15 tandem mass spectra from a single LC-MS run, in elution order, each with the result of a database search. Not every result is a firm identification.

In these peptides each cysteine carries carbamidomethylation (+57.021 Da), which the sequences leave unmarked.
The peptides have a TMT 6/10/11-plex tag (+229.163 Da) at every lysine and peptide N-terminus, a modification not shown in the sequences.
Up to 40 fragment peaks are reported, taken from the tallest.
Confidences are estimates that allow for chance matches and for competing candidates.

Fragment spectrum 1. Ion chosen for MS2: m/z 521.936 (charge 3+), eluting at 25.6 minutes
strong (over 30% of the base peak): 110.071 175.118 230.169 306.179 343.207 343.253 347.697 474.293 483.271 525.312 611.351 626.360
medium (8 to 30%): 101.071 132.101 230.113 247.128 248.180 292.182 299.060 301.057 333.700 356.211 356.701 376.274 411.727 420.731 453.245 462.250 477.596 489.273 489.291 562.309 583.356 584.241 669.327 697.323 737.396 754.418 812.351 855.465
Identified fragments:
m/z 175.12: y1
m/z 343.21: y3
m/z 343.25: b1
m/z 474.29: b2
m/z 611.35: b3
m/z 306.18: b3++
m/z 356.70: b4++
m/z 420.73: b5++
m/z 525.31: y5-H3PO4
m/z 626.36: y6-H3PO4
m/z 754.42: y7-H3PO4
m/z 855.47: y8-H3PO4
m/z 347.70: b4-H2O++
m/z 411.73: b5-H2O++
m/z 462.25: b6-H2O++
m/z 562.31: b8-H3PO4++
m/z 583.36: a3
m/z 489.27: precursor-H3PO4+++
m/z 230.11: int(TQ)
m/z 101.07: imm Q
m/z 110.07: imm H
m/z 230.17: intact tag
Matches:
  LMHTQTLS[+79.9663]PAR, fairly high, 95%

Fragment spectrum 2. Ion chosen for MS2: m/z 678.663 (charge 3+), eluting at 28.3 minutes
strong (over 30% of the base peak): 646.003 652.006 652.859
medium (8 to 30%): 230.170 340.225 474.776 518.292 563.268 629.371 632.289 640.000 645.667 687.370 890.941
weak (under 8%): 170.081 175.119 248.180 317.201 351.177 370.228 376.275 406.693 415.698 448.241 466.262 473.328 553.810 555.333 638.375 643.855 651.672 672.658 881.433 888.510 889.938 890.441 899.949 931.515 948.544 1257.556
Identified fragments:
m/z 175.12: y1
m/z 340.23: y3++
m/z 948.54: y6
m/z 474.78: y6++
m/z 518.29: y7++
m/z 553.81: y8++
m/z 652.86: y10++
m/z 317.20: b1
m/z 448.24: b2
m/z 563.27: b3
m/z 931.52: y6-NH3
m/z 466.26: y6-NH3++
m/z 643.86: y10-H2O++
m/z 687.37: y11-H3PO4++
m/z 632.29: b4-H3PO4
m/z 1257.56: b11-H3PO4
m/z 646.00: precursor-H3PO4+++
m/z 672.66: precursor-H2O+++
m/z 230.17: intact tag
Matches:
  SMDS[+79.9663]PTASPGDFKR, fairly high, 95%

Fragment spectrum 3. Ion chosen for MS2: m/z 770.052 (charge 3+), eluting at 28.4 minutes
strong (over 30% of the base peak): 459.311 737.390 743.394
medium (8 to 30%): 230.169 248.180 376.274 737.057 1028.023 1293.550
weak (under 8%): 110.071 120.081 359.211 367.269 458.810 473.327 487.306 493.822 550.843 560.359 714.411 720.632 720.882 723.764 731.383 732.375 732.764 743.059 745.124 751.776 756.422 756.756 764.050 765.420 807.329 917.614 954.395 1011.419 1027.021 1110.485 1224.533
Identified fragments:
m/z 376.27: y1
m/z 367.27: y2++
m/z 917.61: y4
m/z 459.31: y4++
m/z 359.21: b1
m/z 807.33: b5
m/z 954.40: b6
m/z 1011.42: b7
m/z 1110.49: b8
m/z 1224.53: b9
m/z 493.82: y5-H3PO4++
m/z 550.84: y6-H3PO4++
m/z 1293.55: b10-H3PO4
m/z 737.39: precursor-H3PO4+++
m/z 764.05: precursor-H2O+++
m/z 120.08: imm F
m/z 230.17: intact tag
Matches:
  ECCAGFGVNS[+79.9663]PSKK, high, 99%

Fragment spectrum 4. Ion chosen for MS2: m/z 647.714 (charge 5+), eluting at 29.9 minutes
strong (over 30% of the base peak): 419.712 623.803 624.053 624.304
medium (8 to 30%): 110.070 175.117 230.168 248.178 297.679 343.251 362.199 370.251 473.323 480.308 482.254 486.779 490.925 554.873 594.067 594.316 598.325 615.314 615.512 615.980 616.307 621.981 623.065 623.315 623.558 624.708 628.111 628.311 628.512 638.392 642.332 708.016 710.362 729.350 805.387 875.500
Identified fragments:
m/z 175.12: y1
m/z 554.87: y7++
m/z 370.25: y7+++
m/z 343.25: b1
m/z 480.31: b2
m/z 297.68: b3++
m/z 362.20: b4++
m/z 419.71: b5++
m/z 628.11: precursor-H3PO4^5
m/z 110.07: imm H
m/z 230.17: intact tag
m/z 628.31: precursor-H3PO4^5 isotope
m/z 628.51: precursor-H3PO4^5 2nd isotope
Matches:
  LHNEDLDES[+79.9663]EDEM[+15.9949]EDKPIPIRR, fairly high, 90%

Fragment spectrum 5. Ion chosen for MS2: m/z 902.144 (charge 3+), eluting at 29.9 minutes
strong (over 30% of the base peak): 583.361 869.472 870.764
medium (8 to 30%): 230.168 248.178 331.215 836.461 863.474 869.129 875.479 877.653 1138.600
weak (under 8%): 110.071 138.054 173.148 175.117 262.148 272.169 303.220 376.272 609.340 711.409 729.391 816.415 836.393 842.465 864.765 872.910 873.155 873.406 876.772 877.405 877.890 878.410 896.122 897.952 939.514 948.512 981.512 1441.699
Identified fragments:
m/z 175.12: y1
m/z 272.17: y2
m/z 711.41: y7
m/z 583.36: y9++
m/z 331.22: b1
m/z 729.39: b5
m/z 816.42: b6
m/z 939.51: y17-H3PO4++
m/z 1138.60: y21-H3PO4++
m/z 1441.70: b13-H3PO4
m/z 948.51: b15-H3PO4++
m/z 303.22: a1
m/z 869.47: precursor-H3PO4+++
m/z 896.12: precursor-H2O+++
m/z 230.17: intact tag
Matches:
  TPSVDSGNNATVS[+79.9663]PKPIASAPR, medium, 75%
  TPSVDSGNNAT[+79.9663]VSPKPIASAPR, very low, 10%
  TPSVDS[+79.9663]GNNATVSPKPIASAPR, very low, 5%
These differ only in where the modification sits.

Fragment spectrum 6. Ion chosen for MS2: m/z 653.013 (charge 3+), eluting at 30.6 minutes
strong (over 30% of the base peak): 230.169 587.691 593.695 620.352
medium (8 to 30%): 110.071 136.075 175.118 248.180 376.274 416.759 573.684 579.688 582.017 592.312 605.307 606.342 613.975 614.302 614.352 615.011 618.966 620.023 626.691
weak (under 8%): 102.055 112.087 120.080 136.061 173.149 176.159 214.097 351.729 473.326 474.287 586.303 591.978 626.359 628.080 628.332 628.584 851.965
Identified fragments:
m/z 175.12: y1
m/z 416.76: y7++
m/z 620.35: precursor-H3PO4+++
m/z 112.09: imm R-NH3
m/z 120.08: imm F
m/z 230.17: intact tag
Matches:
  S[+79.9663]FKGS[+79.9663]PLPRPPR, low, 60%

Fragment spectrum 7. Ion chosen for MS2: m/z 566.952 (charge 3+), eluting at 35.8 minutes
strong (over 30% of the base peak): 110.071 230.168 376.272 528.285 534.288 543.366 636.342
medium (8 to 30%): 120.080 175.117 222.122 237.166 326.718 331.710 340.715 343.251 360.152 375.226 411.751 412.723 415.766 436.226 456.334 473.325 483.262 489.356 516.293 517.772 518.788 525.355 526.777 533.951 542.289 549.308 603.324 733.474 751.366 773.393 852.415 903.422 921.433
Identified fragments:
m/z 175.12: y1
m/z 436.23: y3
m/z 549.31: y4
m/z 636.34: y5
m/z 751.37: y6
m/z 852.42: y7
m/z 343.25: b1
m/z 456.33: b2
m/z 543.37: b3
m/z 340.72: b4++
m/z 921.43: y8-H3PO4
m/z 525.36: b3-H2O
m/z 331.71: b4-H2O++
m/z 375.23: b5-H3PO4++
m/z 483.26: b7-H3PO4++
m/z 526.78: b8-H3PO4++
m/z 534.29: precursor-H3PO4+++
m/z 110.07: imm H
m/z 120.08: imm F
m/z 230.17: intact tag
Matches:
  ILSHS[+79.9663]TDSLNFR, high, 98%

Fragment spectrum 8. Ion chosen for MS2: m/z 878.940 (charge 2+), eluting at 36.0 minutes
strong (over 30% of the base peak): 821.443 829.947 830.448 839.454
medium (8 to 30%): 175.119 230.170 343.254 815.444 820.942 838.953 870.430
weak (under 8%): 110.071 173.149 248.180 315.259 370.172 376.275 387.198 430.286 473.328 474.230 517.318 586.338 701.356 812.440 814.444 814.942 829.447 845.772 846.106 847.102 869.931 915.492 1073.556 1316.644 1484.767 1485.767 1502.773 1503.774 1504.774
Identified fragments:
m/z 175.12: y1
m/z 387.20: y3
m/z 474.23: y4
m/z 701.36: y6
m/z 814.44: y7
m/z 915.49: y8
m/z 1073.56: y10
m/z 343.25: b1
m/z 430.29: b2
m/z 517.32: b3
m/z 370.17: y3-NH3
m/z 1316.64: y13-H3PO4
m/z 586.34: b4-H3PO4
m/z 1484.77: b13-H3PO4
m/z 315.26: a1
m/z 829.95: precursor-H3PO4++
m/z 869.93: precursor-H2O++
m/z 870.43: precursor-NH3++
m/z 230.17: intact tag
m/z 830.45: precursor-H3PO4++ isotope
m/z 1485.77: b13-H3PO4 isotope
Matches:
  LSSS[+79.9663]SATLLNSPDR, fairly high, 95%

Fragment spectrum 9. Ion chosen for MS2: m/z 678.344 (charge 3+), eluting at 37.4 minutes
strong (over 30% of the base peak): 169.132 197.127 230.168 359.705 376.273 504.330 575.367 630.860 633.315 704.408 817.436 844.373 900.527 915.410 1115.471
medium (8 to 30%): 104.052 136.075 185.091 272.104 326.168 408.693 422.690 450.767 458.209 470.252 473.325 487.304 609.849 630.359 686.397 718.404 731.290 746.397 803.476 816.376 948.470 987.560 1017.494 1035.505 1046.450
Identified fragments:
m/z 376.27: y1
m/z 504.33: y2
m/z 575.37: y3
m/z 704.41: y4
m/z 803.48: y5
m/z 900.53: y6
m/z 450.77: y6++
m/z 987.56: y7
m/z 731.29: b4
m/z 844.37: b5
m/z 915.41: b6
m/z 1046.45: b7
m/z 487.30: y2-NH3
m/z 686.40: y4-H2O
m/z 470.25: b3-H3PO4
m/z 633.32: b4-H3PO4
m/z 746.40: b5-H3PO4
m/z 817.44: b6-H3PO4
m/z 948.47: b7-H3PO4
m/z 1035.51: b8-H3PO4
m/z 1115.47: b8-H2O
m/z 816.38: a5
m/z 169.13: int(PV-CO)
m/z 185.09: int(SP)
m/z 197.13: int(PV)
m/z 326.17: int(PVE)
m/z 104.05: imm M
m/z 136.08: imm Y
m/z 230.17: intact tag
Matches:
  NGS[+79.9663]YIAMSPVEAQK, high, 99%

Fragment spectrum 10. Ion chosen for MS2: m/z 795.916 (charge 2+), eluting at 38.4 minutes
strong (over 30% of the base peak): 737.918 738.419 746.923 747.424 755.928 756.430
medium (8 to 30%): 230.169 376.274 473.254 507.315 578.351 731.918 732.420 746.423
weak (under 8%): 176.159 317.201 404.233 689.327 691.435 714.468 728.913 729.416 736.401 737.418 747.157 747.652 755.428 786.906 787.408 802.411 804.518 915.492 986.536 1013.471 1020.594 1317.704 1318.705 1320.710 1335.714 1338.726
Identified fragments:
m/z 376.27: y1
m/z 507.32: y2
m/z 578.35: y3
m/z 691.44: y4
m/z 804.52: y5
m/z 1020.59: y7
m/z 317.20: b1
m/z 404.23: b2
m/z 1013.47: b7
m/z 473.25: b3-H3PO4
m/z 689.33: b5-H3PO4
m/z 802.41: b6-H3PO4
m/z 915.49: b7-H3PO4
m/z 986.54: b8-H3PO4
m/z 746.92: precursor-H3PO4++
m/z 786.91: precursor-H2O++
m/z 230.17: intact tag
m/z 747.42: precursor-H3PO4++ isotope
m/z 787.41: precursor-H2O++ isotope
Matches:
  SSS[+79.9663]SELLAMK, fairly high, 95%

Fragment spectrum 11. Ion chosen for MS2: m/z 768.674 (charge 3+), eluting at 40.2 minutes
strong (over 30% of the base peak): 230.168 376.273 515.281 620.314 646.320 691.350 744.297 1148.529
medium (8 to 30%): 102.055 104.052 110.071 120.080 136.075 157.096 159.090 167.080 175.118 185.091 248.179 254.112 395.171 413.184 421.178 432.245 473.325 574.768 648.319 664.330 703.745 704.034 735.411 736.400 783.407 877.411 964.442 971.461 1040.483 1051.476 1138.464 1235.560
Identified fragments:
m/z 175.12: y1
m/z 620.31: y6
m/z 691.35: y7
m/z 877.41: y9
m/z 964.44: y10
m/z 1051.48: y11
m/z 1148.53: y12
m/z 574.77: y12++
m/z 1235.56: y13
m/z 432.25: b2
m/z 744.30: b4
m/z 515.28: b3-H3PO4
m/z 646.32: b4-H3PO4
m/z 971.46: b7-H3PO4
m/z 1138.46: b8-H2O
m/z 157.10: int(GV)
m/z 167.08: int(SP-H2O)
m/z 185.09: int(SP)
m/z 413.18: int(PPMS)
m/z 102.06: imm E
m/z 104.05: imm M
m/z 230.17: intact tag
Matches:
  AMT[+79.9663]MPPMSPSSGEAGGVTMR, high, 99%

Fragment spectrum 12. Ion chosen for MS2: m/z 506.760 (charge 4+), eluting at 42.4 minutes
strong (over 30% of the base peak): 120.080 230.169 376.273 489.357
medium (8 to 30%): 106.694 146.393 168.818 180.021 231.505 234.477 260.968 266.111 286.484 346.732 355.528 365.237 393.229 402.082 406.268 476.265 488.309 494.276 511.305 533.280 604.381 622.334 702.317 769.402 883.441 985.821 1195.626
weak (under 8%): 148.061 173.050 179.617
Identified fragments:
m/z 376.27: y1
m/z 489.36: y2
m/z 604.38: y3
m/z 393.23: b1
m/z 494.28: b2
m/z 622.33: b3
m/z 769.40: b4
m/z 883.44: b5
m/z 476.27: b2-H2O
m/z 365.24: a1
m/z 120.08: imm F
m/z 230.17: intact tag
Matches:
  YTQFNIS[+79.9663]QEDLK, high, 99%

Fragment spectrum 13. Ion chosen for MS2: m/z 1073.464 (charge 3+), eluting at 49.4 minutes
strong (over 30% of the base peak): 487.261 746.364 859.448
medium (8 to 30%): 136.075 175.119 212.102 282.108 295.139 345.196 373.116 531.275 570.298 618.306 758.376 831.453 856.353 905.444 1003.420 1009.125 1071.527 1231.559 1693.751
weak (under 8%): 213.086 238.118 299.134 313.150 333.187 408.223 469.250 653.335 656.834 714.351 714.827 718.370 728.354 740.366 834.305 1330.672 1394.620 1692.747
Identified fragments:
m/z 175.12: y1
m/z 333.19: y3
m/z 487.26: y5
m/z 856.35: y8
m/z 1003.42: y9
m/z 714.83: y14++
m/z 345.20: b1
m/z 531.28: b2
m/z 618.31: b3
m/z 746.36: b4
m/z 859.45: b5
m/z 1071.53: b7
m/z 1231.56: b8
m/z 1394.62: b9
m/z 469.25: y5-H2O
m/z 570.30: y6-H3PO4
m/z 758.38: y8-H3PO4
m/z 905.44: y9-H3PO4
m/z 1330.67: y14-H3PO4
m/z 728.35: b4-H2O
m/z 1692.75: b12-H3PO4
m/z 718.37: a4
m/z 831.45: a5
m/z 212.10: int(PGG)
m/z 213.09: int(PD)
m/z 313.15: int(PGGT)
m/z 373.12: int(PDC)
m/z 136.08: imm Y
m/z 1693.75: b12-H3PO4 isotope
Matches:
  DWSQLPDCYSQT[+79.9663]PGGTLFSTT[+79.9663]PGGTR, medium, 70%
  DWSQLPDCYS[+79.9663]QTPGGTLFSTT[+79.9663]PGGTR, very low, 30%
These differ only in where the modification sits.

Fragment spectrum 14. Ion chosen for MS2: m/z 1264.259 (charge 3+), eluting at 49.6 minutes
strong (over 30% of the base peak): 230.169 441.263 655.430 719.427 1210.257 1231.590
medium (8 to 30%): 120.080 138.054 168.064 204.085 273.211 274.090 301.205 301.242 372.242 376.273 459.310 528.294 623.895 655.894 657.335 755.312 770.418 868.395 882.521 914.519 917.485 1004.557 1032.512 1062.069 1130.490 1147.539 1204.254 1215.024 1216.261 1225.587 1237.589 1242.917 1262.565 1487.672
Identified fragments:
m/z 376.27: y1
m/z 719.43: y4
m/z 655.89: y7++
m/z 914.52: y11++
m/z 301.21: b1
m/z 372.24: b2
m/z 755.31: b5
m/z 868.40: b6
m/z 1130.49: b8
m/z 459.31: y2-CH4SO
m/z 655.43: y4-CH4SO
m/z 623.90: y7-CH4SO++
m/z 882.52: y11-CH4SO++
m/z 441.26: b3-H3PO4
m/z 528.29: b4-H3PO4
m/z 657.34: b5-H3PO4
m/z 770.42: b6-H3PO4
m/z 917.49: b7-H3PO4
m/z 1032.51: b8-H3PO4
m/z 1147.54: b9-H3PO4
m/z 1262.57: b10-H3PO4
m/z 1487.67: b22-H3PO4++
m/z 273.21: a1
m/z 1231.59: precursor-H3PO4+++
m/z 1242.92: precursor-CH4SO+++
m/z 120.08: imm F
m/z 230.17: intact tag
Matches:
  AAS[+79.9663]SELFDDDEDDEDLFQESFKPVM[+15.9949]K, fairly high, 90%
  AASS[+79.9663]ELFDDDEDDEDLFQESFKPVM[+15.9949]K, very low, 10%
These differ only in where the modification sits.

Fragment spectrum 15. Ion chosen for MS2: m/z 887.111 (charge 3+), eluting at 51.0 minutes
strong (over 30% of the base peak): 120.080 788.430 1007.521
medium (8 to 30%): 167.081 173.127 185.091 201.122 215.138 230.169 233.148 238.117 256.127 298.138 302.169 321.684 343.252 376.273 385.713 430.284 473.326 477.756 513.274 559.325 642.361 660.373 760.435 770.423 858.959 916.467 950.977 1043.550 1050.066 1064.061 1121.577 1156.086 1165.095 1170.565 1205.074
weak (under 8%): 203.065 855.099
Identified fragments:
m/z 233.15: y2
m/z 343.25: b1
m/z 430.28: b2
m/z 559.33: b3
m/z 660.37: b4
m/z 788.43: b5
m/z 1043.55: b8
m/z 858.96: b14++
m/z 916.47: b15++
m/z 1170.57: b19++
m/z 215.14: y2-H2O
m/z 302.17: y3-H2O
m/z 642.36: b4-H2O
m/z 770.42: b5-H2O
m/z 950.98: b16-H3PO4++
m/z 1007.52: b17-H3PO4++
m/z 1064.06: b18-H3PO4++
m/z 1121.58: b19-H3PO4++
m/z 1165.10: b20-H3PO4++
m/z 1205.07: b20-H2O++
m/z 760.44: a5
m/z 167.08: int(PS-H2O)
m/z 173.13: int(SL-CO)
m/z 185.09: int(PS)
m/z 201.12: int(SL)
m/z 203.07: int(DS)
m/z 238.12: int(PSA-H2O)
m/z 256.13: int(PSA)
m/z 230.17: intact tag
Matches:
  LSETQPSAIATTMRDS[+79.9663]LIDSLT, fairly high, 85%
  LSETQPS[+79.9663]AIATTMRDSLIDSLT, very low, 5%
These differ only in where the modification sits.

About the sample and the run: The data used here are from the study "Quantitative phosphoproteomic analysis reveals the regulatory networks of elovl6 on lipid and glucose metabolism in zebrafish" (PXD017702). Species: Danio rerio. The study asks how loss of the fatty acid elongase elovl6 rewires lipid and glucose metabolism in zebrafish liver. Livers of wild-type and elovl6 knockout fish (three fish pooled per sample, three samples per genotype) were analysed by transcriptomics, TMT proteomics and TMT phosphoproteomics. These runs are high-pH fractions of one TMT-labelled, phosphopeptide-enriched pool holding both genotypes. Conditions of this sample: material: liver; extract: IMAC phosphopeptide enrichment; tmt mix: wild type and elovl6 knockout livers. The proteins were cleaved with trypsin. Fragmentation: HCD; instrument: Q Exactive Plus.